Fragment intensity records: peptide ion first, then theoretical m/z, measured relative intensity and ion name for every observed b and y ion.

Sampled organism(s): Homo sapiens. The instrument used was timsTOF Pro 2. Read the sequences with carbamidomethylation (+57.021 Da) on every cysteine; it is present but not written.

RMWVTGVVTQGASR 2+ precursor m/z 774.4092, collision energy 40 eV
390.21;4262 = y4
573.30;9999 = b4
619.32;5737 = y6
674.34;3442 = b5
731.37;3606 = b6
830.43;7704 = b7
874.47;6391 = y9
929.50;4753 = b8
975.52;3769 = y10
1074.59;1639 = y11
1158.61;7704 = b10
1215.63;3442 = b11
1391.71;4099 = y13

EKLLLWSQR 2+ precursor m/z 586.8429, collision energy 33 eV
258.14;806 = b2
303.18;1611 = y2
371.23;2281 = b3
390.21;1477 = y3
484.31;738 = b4
576.29;9999 = y4
689.37;6176 = y5
802.46;4160 = y6
915.54;4563 = y7
998.57;738 = b8
1043.64;1744 = y8

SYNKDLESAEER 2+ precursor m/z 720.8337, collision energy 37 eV
251.10;5917 = b2
304.16;2347 = y2
365.15;3979 = b3
493.24;5307 = b4
504.24;2654 = y4
591.27;9389 = y5
608.27;5610 = b5
720.32;9589 = y6
721.35;9999 = b6
833.40;5205 = y7
850.39;4897 = b7
948.43;6430 = y8
1076.52;4592 = y9
1137.51;1428 = b10
1190.56;2142 = y10

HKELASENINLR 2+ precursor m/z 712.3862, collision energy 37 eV
266.16;4648 = b2
288.20;7455 = y2
395.20;1842 = b3
629.37;2018 = y5
666.36;1053 = b6
845.45;2895 = y7
916.48;3244 = y8
1029.57;7807 = y9
1158.61;9999 = y10
1286.71;2280 = y11

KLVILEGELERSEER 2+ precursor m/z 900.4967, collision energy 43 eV
304.16;8236 = y2
341.25;1471 = b3
454.34;9560 = b4
520.24;6030 = y4
567.42;9999 = b5
696.47;2059 = b6
753.49;2059 = b7
882.53;5439 = b8
918.46;7646 = y7
1104.53;9262 = y9
1124.66;5883 = b10
1346.65;4558 = y11
1496.83;1765 = b13

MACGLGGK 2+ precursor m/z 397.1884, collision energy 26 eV
261.16;3220 = y3
374.24;1271 = y4
431.26;9999 = y5
591.29;9237 = y6
662.33;8813 = y7

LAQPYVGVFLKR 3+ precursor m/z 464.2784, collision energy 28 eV
313.19;4094 = b3
331.72;2807 = y5++
360.23;2106 = y6++
409.77;4912 = y7++
410.24;3449 = b4
416.30;1521 = y3
491.30;3625 = y8++
539.82;1286 = y9++
563.37;4211 = y4
573.30;1286 = b5
662.43;5205 = y5
719.46;9999 = y6
729.39;2339 = b7
818.52;3391 = y7
981.59;1754 = y8
1078.64;2632 = y9

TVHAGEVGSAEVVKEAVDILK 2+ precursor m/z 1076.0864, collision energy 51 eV
338.18;3381 = b3
409.22;9999 = b4
488.31;1691 = y4
595.28;8310 = b6
658.41;3942 = y6
694.35;7465 = b7
751.37;8027 = b8
787.46;3803 = y7
838.41;3381 = b9
915.55;6762 = y8
1038.49;1409 = b11
1236.62;7607 = b13
1663.86;1409 = b17

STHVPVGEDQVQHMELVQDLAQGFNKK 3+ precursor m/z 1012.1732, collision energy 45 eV
326.15;6386 = b3
425.21;9877 = b4
525.75;7226 = b10++
536.32;2771 = y4
621.34;4096 = b6
807.40;6386 = b8
837.88;3977 = b15++
894.42;4338 = b16++
1007.99;9398 = b18++
1114.56;5419 = y19++
1122.04;9999 = b20++
1148.61;6264 = y10
1157.56;5903 = b21++
1179.08;1326 = y20++
1247.67;1205 = y11
1257.13;1326 = y22++
1277.61;1205 = b12
1305.65;5419 = y23++
1355.19;1326 = y24++
1489.80;1205 = y13

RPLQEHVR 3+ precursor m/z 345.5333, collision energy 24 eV
274.19;4719 = y2
334.68;7978 = y5++
367.25;3708 = b3
411.25;9999 = y3
495.30;2585 = b4
540.29;2247 = y4
668.35;7529 = y5
781.43;2810 = y6